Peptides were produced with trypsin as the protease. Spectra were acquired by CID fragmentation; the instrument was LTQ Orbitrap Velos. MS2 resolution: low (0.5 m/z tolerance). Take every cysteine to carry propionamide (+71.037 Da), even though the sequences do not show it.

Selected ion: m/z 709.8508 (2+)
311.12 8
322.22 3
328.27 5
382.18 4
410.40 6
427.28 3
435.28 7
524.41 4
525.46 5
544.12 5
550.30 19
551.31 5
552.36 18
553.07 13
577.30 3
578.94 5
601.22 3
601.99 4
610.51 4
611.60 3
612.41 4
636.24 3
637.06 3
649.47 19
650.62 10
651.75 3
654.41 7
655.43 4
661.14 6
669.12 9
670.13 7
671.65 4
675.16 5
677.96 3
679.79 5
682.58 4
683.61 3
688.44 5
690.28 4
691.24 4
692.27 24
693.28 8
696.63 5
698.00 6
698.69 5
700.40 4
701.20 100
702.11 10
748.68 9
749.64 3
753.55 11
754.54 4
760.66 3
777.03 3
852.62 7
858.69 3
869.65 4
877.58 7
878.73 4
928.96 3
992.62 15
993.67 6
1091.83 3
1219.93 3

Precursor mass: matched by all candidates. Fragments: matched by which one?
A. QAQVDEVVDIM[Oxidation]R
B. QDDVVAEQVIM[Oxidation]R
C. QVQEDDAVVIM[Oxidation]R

Selected: A, QAQVDEVVDIM[Oxidation]R. Counting the matched b and y ions gives 14 for A, 2 for B and 3 for C.

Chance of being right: 99%
Fragment assignments: y2 at 322.22; b3 at 328.27; b4-NH3 at 410.40; b4 at 427.28; y3 at 435.28; b5-H2O at 524.41; b5-NH3 at 525.46; y4 at 550.30; y4 isotope at 551.31; y5 at 649.47; y5 isotope at 650.62; b6-NH3 at 654.41; b6-NH3 isotope at 655.43; p-H2O^2+ at 701.20; y6 at 748.68; y6 isotope at 749.64; b7-NH3 at 753.55; b7-NH3 isotope at 754.54; b8-NH3 at 852.62; b8 at 869.65; y7 at 877.58; y7 isotope at 878.73; y8 at 992.62; y8 isotope at 993.67